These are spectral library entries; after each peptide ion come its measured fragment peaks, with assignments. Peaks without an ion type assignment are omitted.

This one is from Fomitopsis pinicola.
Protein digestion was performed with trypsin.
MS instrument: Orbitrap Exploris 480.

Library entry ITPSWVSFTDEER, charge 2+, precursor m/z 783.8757
120.08 -- 4 "imm. F"
157.10 -- 15 "internal PS-CO"
159.09 -- 34 "imm. W"
167.08 -- 4 "internal PS-H2O"
175.12 -- 9 "y1"
185.09 -- 20 "internal PS"
187.14 -- 33 "a2"
197.13 -- 6 "b2-H2O"
215.14 -- 18 "b2"
274.12 -- 7 "internal SW"
286.15 -- 4 "y2-H2O"
304.16 -- 9 "y2"
353.16 -- 16 "internal PSW-H2O"
371.17 -- 24 "internal PSW"
433.20 -- 13 "y3"
470.24 -- 8 "internal PSWV"
548.24 -- 7 "y4"
649.28 -- 10 "y5"
676.81 -- 13 "y11 2+"
796.35 -- 22 "y6"
883.38 -- 100 "y7"
982.45 -- 55 "y8"
1168.53 -- 26 "y9"
1255.56 -- 24 "y10"
1334.61 -- 3 "y11-H2O"
1352.61 -- 31 "y11"
Reliability: 0.99

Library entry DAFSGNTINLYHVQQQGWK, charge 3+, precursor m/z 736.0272
120.08 -- 100 "imm. F"
129.10 -- 13 "y1-H2O"
147.11 -- 7 "y1"
159.08 -- 15 "a2"
187.07 -- 14 "b2"
390.21 -- 6 "y3"
700.85 -- 9 "y11 2+"
757.39 -- 9 "y12 2+"
774.38 -- 7 "y6"
873.45 -- 11 "y7"
1010.53 -- 14 "y8"
1173.58 -- 9 "y9"
1174.57 -- 10 "y9 13C"
Reliability: 0.99